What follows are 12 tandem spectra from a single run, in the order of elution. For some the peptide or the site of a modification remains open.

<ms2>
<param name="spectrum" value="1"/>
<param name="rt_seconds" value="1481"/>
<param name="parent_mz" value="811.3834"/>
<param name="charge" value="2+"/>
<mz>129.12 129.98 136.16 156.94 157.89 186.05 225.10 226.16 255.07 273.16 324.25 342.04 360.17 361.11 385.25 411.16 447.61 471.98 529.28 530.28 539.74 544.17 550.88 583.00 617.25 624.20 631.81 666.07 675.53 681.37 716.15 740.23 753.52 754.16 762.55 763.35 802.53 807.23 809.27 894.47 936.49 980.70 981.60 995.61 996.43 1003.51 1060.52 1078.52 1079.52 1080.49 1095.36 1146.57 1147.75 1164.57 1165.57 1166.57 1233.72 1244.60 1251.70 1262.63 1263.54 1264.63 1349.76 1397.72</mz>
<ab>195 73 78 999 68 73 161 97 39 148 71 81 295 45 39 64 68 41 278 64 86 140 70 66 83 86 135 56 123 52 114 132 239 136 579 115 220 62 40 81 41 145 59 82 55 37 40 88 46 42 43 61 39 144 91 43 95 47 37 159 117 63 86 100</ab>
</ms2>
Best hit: SGKSPSPSPTS(ph)PGSLR
Conf.: very likely, 90%
Competing matches: SGKSPSPSPT(ph)SPGSLR [long shot, 5%]
Precursor error: +0.9 ppm
Backbone bonds with an ion: 6 of 15
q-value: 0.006
Order not fixed by the main ion series: S1-K3, P7-S8, P9-S11, P12-R16
Labelled peaks for the leading candidate: [(529.28, "y5"), (894.47, "y8"), (447.61, "y8 2+"), (1078.52, "y10"), (539.74, "y10 2+"), (1165.57, "y11"), (1262.63, "y12"), (631.81, "y12 2+"), (273.16, "b3"), (360.17, "b4"), (544.17, "b6"), (156.94, "y1-H2O"), (1060.52, "y10-H2O"), (1164.57, "y12-H3PO4"), (1244.60, "y12-H2O"), (583.00, "y12-H3PO4 2+"), (1251.70, "y13-H3PO4"), (255.07, "b3-H2O"), (342.04, "b4-H2O"), (995.61, "b11-H3PO4"), (624.20, "b7-NH3 or b13 2+"), (675.53, "y13 2+ or b15-H3PO4 2+"), (1349.76, "b15-H3PO4 or y13"), (762.55, "precursor-H3PO4 2+"), (802.53, "precursor-H2O 2+"), (361.11, "b4 isotope"), (530.28, "y5 isotope"), (996.43, "b11-H3PO4 isotope"), (1079.52, "y10 isotope"), (1166.57, "y11 isotope"), (1263.54, "y12 isotope")]

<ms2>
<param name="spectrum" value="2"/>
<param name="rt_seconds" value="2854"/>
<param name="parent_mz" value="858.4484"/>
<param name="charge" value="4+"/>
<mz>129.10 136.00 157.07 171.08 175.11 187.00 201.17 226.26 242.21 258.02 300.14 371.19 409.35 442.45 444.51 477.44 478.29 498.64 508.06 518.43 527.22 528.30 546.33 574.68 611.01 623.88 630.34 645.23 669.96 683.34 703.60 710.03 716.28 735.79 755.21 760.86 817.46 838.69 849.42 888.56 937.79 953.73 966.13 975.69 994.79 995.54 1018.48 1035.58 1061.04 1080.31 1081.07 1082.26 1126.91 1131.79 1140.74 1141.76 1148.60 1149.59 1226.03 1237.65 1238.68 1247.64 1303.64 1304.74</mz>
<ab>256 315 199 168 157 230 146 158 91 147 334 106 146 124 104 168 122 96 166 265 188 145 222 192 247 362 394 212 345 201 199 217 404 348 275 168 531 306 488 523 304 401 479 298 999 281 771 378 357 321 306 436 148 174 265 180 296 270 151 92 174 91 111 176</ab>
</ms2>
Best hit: KGQGTAAGNQTAPKPAPATTGTSSVLFATAVHAYR as its M+3 isotope
Conf.: very likely, 85%
Competing matches: KGQGTAAGN(deam)QTAPKPAPATTGTSSVLFATAVHAYR as its M+2 isotope [long shot, 5%]
Backbone bonds with an ion: 13 of 34
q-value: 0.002
Order not fixed by the main ion series: K1-G4, T5-T11, A12-A16, P17-G21, A30-V31, H32-Y34
Labelled peaks for the leading candidate: [(175.11, "y1"), (546.33, "y4"), (716.28, "y6"), (817.46, "y7"), (888.56, "y8"), (1035.58, "y9"), (518.43, "y9 2+"), (1148.60, "y10"), (1247.64, "y11"), (975.69, "y19 2+"), (371.19, "b4"), (508.06, "b11 2+"), (953.73, "b21 2+"), (669.96, "b22 3+"), (1140.74, "b25 2+"), (760.86, "b25 3+"), (1131.79, "b25-H2O 2+"), (409.35, "y3 or y7 2+"), (136.00, "immonium Y"), (1149.59, "y10 isotope")]

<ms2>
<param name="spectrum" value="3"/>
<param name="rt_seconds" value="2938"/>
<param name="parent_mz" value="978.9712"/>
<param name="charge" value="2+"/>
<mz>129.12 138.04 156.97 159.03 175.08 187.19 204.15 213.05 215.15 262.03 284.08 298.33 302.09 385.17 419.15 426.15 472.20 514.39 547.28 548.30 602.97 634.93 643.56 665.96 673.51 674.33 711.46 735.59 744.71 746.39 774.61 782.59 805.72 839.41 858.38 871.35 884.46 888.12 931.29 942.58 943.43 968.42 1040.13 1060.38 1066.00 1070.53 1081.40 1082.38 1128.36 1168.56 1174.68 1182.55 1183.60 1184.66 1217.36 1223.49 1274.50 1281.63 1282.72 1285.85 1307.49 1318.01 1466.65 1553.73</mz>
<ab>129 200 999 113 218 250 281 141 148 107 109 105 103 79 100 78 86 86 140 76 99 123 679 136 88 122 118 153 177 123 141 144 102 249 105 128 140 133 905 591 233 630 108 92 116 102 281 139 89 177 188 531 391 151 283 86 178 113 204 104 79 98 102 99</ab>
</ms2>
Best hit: TLTSSGQVTLGEACSASTSR as its M+1 isotope
Conf.: near certain, 99%
Backbone bonds with an ion: 12 of 19
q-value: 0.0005
Order not fixed by the main ion series: T1-L2, T3-S4, G11-E12, C14-T18
Labelled peaks: [(175.08, "y1"), (262.03, "y2"), (711.46, "y7"), (782.59, "y8"), (968.42, "y10"), (1081.40, "y11"), (1182.55, "y12"), (1281.63, "y13"), (1466.65, "y15"), (1553.73, "y16"), (871.35, "y18 2+"), (215.15, "b2"), (547.28, "b6"), (774.61, "b8"), (1174.68, "b12"), (156.97, "y1-H2O"), (298.33, "b3-H2O"), (385.17, "b4-H2O"), (472.20, "b5-H2O"), (858.38, "b9-NH3"), (187.19, "a2"), (746.39, "a8"), (1082.38, "y11 isotope"), (1183.60, "y12 isotope")]

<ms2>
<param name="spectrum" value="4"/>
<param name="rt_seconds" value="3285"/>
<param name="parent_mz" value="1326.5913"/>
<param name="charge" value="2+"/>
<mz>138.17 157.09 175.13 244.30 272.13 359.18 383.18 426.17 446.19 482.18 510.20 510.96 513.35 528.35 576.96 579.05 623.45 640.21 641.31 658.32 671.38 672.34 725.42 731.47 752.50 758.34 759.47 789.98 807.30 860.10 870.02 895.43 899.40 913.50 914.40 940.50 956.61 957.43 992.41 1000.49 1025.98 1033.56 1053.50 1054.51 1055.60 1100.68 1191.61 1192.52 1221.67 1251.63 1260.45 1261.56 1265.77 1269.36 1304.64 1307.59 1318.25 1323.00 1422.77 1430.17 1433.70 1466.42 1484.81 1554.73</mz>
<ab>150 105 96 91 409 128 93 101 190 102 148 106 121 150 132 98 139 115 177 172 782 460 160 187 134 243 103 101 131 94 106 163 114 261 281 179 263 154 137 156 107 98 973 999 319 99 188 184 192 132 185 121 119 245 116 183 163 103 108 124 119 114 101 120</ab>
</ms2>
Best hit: QAEDTISNASSQLSS(ph)PPTSPQSSPR
Conf.: likely, 80%
Competing matches: QAEDTISNASSQLS(ph)SPPTSPQSSPR [long shot, 15%]
Labelled peaks for the leading candidate: [(175.13, "y1"), (272.13, "y2"), (359.18, "y3"), (446.19, "y4"), (671.38, "y6"), (758.34, "y7"), (956.61, "y9"), (1053.50, "y10"), (1307.59, "y12"), (1054.51, "y20 2+"), (658.32, "b6"), (157.09, "y1-H2O"), (426.17, "b4-H2O"), (640.21, "b6-H2O"), (641.31, "b6-NH3"), (913.50, "b9-NH3"), (1000.49, "b10-NH3"), (759.47, "y7 isotope"), (957.43, "y9 isotope")]

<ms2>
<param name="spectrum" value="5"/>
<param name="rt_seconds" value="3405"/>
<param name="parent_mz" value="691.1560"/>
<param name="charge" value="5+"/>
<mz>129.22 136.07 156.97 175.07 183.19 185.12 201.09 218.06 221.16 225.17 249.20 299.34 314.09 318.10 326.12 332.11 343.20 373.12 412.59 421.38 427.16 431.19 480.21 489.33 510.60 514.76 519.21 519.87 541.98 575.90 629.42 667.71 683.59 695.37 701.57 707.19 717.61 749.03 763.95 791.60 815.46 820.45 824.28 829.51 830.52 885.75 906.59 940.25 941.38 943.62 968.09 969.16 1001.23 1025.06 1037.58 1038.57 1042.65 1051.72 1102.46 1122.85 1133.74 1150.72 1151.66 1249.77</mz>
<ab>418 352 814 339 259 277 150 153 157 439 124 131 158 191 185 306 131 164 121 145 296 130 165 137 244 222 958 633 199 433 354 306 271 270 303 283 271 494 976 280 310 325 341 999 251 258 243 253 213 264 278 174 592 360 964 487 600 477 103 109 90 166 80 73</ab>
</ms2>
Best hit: SHTLSHASYLRDSAMIDDTVVIPSHQVSALAK as its M+2 isotope
Conf.: near certain, 99%
Backbone bonds with an ion: 15 of 31
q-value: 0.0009
Order not fixed by the main ion series: S1-H2, L4-H6, A7-A14, P23-S24, H25-V27, S28-L30, A31-K32
Labelled peaks: [(218.06, "y2"), (489.33, "y5"), (427.16, "y8 2+"), (1037.58, "y10"), (575.90, "y11 2+"), (1249.77, "y12"), (225.17, "b2"), (326.12, "b3"), (332.11, "b6 2+"), (763.95, "b14 2+"), (829.51, "b15 2+"), (885.75, "b16 2+"), (943.62, "b17 2+"), (629.42, "b17 3+"), (1001.23, "b18 2+"), (667.71, "b18 3+"), (1051.72, "b19 2+"), (701.57, "b19 3+"), (201.09, "y2-NH3"), (1042.65, "b19-H2O 2+ or y29 3+"), (1150.72, "y11 or b21 2+"), (136.07, "immonium Y"), (1038.57, "y10 isotope")]

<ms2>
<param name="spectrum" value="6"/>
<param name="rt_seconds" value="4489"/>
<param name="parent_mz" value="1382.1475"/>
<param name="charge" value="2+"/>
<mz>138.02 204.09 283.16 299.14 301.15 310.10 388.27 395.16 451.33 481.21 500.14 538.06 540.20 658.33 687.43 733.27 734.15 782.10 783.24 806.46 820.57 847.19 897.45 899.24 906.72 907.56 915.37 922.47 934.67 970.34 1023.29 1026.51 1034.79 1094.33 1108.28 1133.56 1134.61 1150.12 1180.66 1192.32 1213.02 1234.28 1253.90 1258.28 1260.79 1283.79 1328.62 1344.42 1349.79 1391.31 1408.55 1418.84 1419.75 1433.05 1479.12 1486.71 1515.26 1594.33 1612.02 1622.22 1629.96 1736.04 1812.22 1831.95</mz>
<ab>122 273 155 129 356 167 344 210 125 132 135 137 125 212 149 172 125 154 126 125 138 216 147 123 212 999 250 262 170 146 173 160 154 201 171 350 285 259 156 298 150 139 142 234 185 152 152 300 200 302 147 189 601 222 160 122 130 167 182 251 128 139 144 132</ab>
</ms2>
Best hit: GYSYFTGSSPPLSPSTPSESPTFSPGK as its M+1 isotope
Conf.: very likely, 90%
Backbone bonds with an ion: 5 of 26
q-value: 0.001
Order not fixed by the main ion series: G1-T16, P17-S20, P21-F23, G26-K27
Labelled peaks: [(204.09, "y2"), (301.15, "y3"), (388.27, "y4"), (733.27, "y7"), (1133.56, "y11"), (283.16, "y3-H2O"), (922.47, "a9"), (1344.42, "b13 or y26-H2O 2+"), (1134.61, "y11 isotope")]

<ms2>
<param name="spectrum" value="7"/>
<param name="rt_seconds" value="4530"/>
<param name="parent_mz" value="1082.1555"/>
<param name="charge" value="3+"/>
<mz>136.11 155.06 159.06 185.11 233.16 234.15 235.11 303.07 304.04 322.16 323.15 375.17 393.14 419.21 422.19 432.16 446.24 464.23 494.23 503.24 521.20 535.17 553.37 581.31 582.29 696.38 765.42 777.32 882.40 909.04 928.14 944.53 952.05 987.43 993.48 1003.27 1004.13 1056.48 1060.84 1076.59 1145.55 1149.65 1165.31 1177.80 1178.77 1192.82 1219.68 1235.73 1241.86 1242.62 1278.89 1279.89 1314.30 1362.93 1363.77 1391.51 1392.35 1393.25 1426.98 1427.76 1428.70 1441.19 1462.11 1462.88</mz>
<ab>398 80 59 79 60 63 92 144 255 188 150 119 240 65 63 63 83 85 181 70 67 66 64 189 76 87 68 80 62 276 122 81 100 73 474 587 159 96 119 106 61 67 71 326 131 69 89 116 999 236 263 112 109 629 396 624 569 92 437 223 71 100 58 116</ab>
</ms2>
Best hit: ASYAAGPASNYADPYRQ(deam)LQYCASVDSPYSK
Conf.: toss-up, 45%
Competing matches: ASYAAGPASNYADPYRQLQ(deam)YCASVDSPYSK [long shot, 35%]; ASYAAGPASN(deam)YADPYRQLQYCASVDSPYSK [long shot, 15%]
Labelled peaks for the leading candidate: [(234.15, "y2"), (494.23, "y4"), (581.31, "y5"), (696.38, "y6"), (882.40, "y8"), (1056.48, "y10"), (1219.68, "y11"), (1003.27, "y17 2+"), (1060.84, "y18 2+"), (1177.80, "y20 2+"), (1278.89, "y22 2+"), (1314.30, "y23 2+"), (1362.93, "y24 2+"), (909.04, "y24 3+"), (1391.51, "y25 2+"), (928.14, "y25 3+"), (1426.98, "y26 2+"), (1462.11, "y27 2+"), (159.06, "b2"), (322.16, "b3"), (393.14, "b4"), (464.23, "b5"), (521.20, "b6"), (777.32, "y7-H2O"), (304.04, "b3-H2O"), (375.17, "b4-H2O"), (446.24, "b5-H2O"), (503.24, "b6-H2O"), (136.11, "immonium Y"), (582.29, "y5 isotope")]

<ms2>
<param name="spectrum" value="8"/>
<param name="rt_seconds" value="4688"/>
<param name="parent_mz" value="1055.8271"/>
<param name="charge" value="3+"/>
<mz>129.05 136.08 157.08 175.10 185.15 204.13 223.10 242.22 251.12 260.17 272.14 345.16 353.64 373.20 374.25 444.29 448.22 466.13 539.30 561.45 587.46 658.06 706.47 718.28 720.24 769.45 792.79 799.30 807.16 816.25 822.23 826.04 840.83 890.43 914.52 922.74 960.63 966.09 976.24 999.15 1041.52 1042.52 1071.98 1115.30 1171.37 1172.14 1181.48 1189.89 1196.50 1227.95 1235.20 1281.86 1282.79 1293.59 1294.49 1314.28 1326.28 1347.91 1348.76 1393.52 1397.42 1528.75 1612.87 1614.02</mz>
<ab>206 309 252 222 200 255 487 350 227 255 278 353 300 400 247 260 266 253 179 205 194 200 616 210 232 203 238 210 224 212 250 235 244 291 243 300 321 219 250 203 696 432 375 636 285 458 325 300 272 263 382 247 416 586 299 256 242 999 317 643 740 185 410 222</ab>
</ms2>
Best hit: SYQSLDQLSAEVSLSQASLDPSHSQEGDGK as its M+2 isotope
Conf.: toss-up, 60%
Competing matches: SYQSLDQLSAEVSLSQ(deam)ASLDPSHSQEGDGK as its M+1 isotope [long shot, 30%]; another sequence or form [long shot, 10%]
Labelled peaks for the leading candidate: [(204.13, "y2"), (720.24, "y7"), (1041.52, "y10"), (1071.98, "y21 2+"), (1115.30, "y22 2+"), (1171.37, "y23 2+"), (1293.59, "y25 2+"), (1393.52, "y27 2+"), (251.12, "b2"), (466.13, "b4"), (129.05, "y1-H2O"), (769.45, "y15-H2O 2+"), (448.22, "b4-H2O"), (223.10, "a2"), (822.23, "b7 or y16 2+"), (136.08, "immonium Y"), (1042.52, "y10 isotope")]

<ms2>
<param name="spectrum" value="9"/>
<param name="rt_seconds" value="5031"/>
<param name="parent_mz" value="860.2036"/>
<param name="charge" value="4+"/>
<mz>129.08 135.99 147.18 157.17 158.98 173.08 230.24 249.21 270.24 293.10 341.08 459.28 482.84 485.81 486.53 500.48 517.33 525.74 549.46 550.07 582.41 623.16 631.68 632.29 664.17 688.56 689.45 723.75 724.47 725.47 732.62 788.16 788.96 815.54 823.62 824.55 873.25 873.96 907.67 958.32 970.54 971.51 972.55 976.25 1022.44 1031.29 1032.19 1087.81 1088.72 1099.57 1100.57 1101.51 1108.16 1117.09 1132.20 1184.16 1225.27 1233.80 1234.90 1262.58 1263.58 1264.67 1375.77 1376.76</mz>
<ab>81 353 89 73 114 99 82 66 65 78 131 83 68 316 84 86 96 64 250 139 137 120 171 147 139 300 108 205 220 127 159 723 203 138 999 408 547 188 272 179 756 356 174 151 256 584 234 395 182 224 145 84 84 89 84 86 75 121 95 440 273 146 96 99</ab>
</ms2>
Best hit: ILHRHELDTFLAQAVSTQLYEPDQLQELK as its M+2 isotope
Conf.: very likely, 95%
Backbone bonds with an ion: 7 of 28
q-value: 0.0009
Order not fixed by the main ion series: I1-Q13, S16-Y20, P22-L25, Q26-L28
Labelled peaks: [(147.18, "y1"), (517.33, "y4"), (970.54, "y8"), (485.81, "y8 2+"), (1099.57, "y9"), (788.16, "b13 2+"), (823.62, "b14 2+"), (582.41, "b15 3+"), (1233.80, "b21 2+"), (129.08, "y1-H2O"), (907.67, "b16-H2O 2+"), (549.46, "b14 3+ or b9-H2O 2+"), (631.68, "b10 2+ or y10 2+"), (688.56, "b11 2+ or y11 2+"), (873.25, "b15 2+ or y7"), (1031.29, "y18 2+ or b18 2+"), (1087.81, "b19 2+ or y19 2+"), (1262.58, "y10 or b10"), (1375.77, "y11 or b11"), (135.99, "immonium Y"), (971.51, "y8 isotope"), (1100.57, "y9 isotope")]

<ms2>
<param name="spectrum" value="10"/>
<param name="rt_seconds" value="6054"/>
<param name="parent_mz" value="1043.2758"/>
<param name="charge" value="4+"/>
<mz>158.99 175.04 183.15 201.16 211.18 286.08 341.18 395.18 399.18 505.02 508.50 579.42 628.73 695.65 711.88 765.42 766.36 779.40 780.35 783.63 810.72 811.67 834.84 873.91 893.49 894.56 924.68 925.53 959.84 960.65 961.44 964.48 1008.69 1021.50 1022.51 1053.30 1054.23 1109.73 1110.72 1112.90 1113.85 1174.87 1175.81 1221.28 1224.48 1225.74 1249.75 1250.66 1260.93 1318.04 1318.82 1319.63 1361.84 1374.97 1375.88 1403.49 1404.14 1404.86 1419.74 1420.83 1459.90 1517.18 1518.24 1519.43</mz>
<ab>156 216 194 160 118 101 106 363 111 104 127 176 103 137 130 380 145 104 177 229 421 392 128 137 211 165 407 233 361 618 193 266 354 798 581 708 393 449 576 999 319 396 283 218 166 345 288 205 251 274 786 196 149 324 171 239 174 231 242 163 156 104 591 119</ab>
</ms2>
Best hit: RLSVELTSSLFRTEPMAWNETADLGLDIGAQGEALGYR as its M+3 isotope
Conf.: toss-up, 55%
Competing matches: RLSVELTSSLFRTEPMAWN(deam)ETADLGLDIGAQGEALGYR as its M+2 isotope [toss-up, 40%]
Labelled peaks for the leading candidate: [(175.04, "y1"), (395.18, "y3"), (579.42, "y5"), (765.42, "y7"), (893.49, "y8"), (964.48, "y9"), (1021.50, "y10"), (1249.75, "y12"), (1419.74, "y14"), (695.65, "b12 2+"), (810.72, "b14 2+"), (924.68, "b16 2+"), (1053.30, "b18 2+"), (1174.87, "b20 2+"), (783.63, "b20 3+"), (1260.93, "b22 2+"), (1318.04, "b23 2+"), (1374.97, "b24 2+"), (1403.49, "b25 2+"), (1459.90, "b26 2+"), (1517.18, "b27 2+"), (158.99, "immonium W"), (766.36, "y7 isotope"), (1022.51, "y10 isotope"), (1250.66, "y12 isotope"), (1420.83, "y14 isotope")]

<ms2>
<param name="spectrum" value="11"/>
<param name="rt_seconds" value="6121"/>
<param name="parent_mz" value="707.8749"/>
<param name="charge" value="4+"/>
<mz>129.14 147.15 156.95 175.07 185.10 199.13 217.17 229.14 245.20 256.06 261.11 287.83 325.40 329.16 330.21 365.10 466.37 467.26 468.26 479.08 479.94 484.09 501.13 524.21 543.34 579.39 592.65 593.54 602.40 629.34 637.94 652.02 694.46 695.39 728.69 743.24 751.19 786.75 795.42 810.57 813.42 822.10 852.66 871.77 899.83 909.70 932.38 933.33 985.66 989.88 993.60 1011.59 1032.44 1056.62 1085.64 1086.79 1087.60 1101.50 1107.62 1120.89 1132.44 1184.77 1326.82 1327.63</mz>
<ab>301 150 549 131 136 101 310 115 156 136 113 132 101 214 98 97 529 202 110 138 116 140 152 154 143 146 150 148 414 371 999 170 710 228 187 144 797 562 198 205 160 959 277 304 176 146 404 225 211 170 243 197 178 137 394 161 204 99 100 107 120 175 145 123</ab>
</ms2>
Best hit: VKGSLDQLDEVAALIAATVHDVDHPGR as its M+2 isotope
Conf.: near certain, 99%
Backbone bonds with an ion: 16 of 26
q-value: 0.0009
Order not fixed by the main ion series: V1-D6, Q7-L8, T18-V19, D21-D23, P25-G26
Labelled peaks: [(175.07, "y1"), (329.16, "y3"), (466.37, "y4"), (795.42, "y7"), (932.38, "y8"), (1132.44, "y10"), (602.40, "y11 2+"), (637.94, "y12 2+"), (694.46, "y13 2+"), (751.19, "y14 2+"), (501.13, "y14 3+"), (786.75, "y15 2+"), (822.10, "y16 2+"), (871.77, "y17 2+"), (993.60, "y19 2+"), (743.24, "y21 3+"), (479.08, "b9 2+"), (1085.64, "b10"), (543.34, "b10 2+"), (1184.77, "b11"), (1326.82, "b13 or b26 2+"), (467.26, "y4 isotope"), (933.33, "y8 isotope"), (1086.79, "b10 isotope")]

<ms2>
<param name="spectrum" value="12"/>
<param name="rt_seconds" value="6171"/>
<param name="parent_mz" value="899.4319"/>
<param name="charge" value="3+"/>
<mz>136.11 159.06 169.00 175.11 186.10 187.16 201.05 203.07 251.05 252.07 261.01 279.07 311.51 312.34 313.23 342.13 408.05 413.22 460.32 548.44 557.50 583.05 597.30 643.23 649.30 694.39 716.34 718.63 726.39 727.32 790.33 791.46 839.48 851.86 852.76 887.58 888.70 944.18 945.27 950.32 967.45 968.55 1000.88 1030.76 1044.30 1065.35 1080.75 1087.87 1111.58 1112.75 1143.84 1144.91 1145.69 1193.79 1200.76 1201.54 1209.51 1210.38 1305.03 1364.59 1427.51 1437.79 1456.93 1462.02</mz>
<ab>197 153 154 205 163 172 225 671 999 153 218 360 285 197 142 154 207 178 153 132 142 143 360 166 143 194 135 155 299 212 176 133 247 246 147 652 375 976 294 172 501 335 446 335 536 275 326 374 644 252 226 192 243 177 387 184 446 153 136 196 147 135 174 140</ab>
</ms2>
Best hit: FMENSSIIACYNELIQIEHGEVR as its M+1 isotope
Conf.: very likely, 90%
Competing matches: FMENSSIIACYN(deam)ELIQIEHGEVR [long shot, 10%]
Backbone bonds with an ion: 16 of 22
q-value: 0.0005
Order not fixed by the main ion series: F1-M2, C10-E13, G20-V22
Labelled peaks for the leading candidate: [(175.11, "y1"), (460.32, "y4"), (597.30, "y5"), (726.39, "y6"), (839.48, "y7"), (967.45, "y8"), (1080.75, "y9"), (1193.79, "y10"), (851.86, "y14 2+"), (887.58, "y15 2+"), (944.18, "y16 2+"), (1000.88, "y17 2+"), (1044.30, "y18 2+"), (1087.87, "y19 2+"), (1209.51, "y21 2+"), (279.07, "b2"), (408.05, "b3"), (251.05, "a2"), (136.11, "immonium Y"), (968.55, "y8 isotope")]

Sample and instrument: This one is from Mus musculus. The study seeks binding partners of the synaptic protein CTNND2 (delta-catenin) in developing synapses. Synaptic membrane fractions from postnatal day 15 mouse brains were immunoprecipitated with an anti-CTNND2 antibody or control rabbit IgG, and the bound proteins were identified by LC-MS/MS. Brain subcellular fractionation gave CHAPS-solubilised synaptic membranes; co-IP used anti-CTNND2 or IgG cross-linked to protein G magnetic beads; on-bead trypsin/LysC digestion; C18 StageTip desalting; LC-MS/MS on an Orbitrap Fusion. Conditions of this sample: strain: Swiss; material: brain synaptic membrane fraction; time: postnatal day 15. Cleavage enzyme: trypsin. The peptide ions were fragmented by HCD; the mass spectrometer was Orbitrap Fusion. Fragment m/z values are accurate only to about 0.5.